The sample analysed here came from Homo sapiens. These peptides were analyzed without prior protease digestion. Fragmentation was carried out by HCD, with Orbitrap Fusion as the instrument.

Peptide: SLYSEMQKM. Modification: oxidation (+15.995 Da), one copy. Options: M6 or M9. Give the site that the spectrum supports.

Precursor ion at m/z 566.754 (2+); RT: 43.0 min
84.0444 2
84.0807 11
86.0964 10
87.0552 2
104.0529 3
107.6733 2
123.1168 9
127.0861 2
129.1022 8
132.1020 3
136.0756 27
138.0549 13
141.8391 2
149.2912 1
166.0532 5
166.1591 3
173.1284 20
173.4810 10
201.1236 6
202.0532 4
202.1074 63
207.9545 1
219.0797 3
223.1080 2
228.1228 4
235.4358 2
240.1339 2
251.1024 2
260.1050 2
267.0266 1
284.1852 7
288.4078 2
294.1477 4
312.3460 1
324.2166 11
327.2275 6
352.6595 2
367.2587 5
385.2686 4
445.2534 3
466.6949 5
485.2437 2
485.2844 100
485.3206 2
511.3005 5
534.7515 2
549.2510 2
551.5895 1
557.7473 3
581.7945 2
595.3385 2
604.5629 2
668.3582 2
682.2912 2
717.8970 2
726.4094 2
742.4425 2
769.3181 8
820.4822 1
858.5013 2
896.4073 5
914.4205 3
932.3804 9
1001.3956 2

y1 at 166.0532 and y2 at 294.1477 will fit M9 but will not fit M6. The peptide is SLYSEMQKM[Oxidation], with the modification on M9.

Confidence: probable
Next best: SLYSEM[Oxidation]QKM (unlikely)
Ion assignments, taking the likeliest candidate: 84.0444 Imm-E-H2O; 84.0807 Imm-K-NH3; 86.0964 Imm-L/I; 104.0529 Imm-M; 136.0756 Imm-Y; 166.0532 y1; 173.1284 a2; 201.1236 b2; 294.1477 y2; 466.6949 y7++; 534.7515 p-CH4SO++; 557.7473 p-H2O++; 682.2912 y5; 769.3181 y6; 932.3804 y7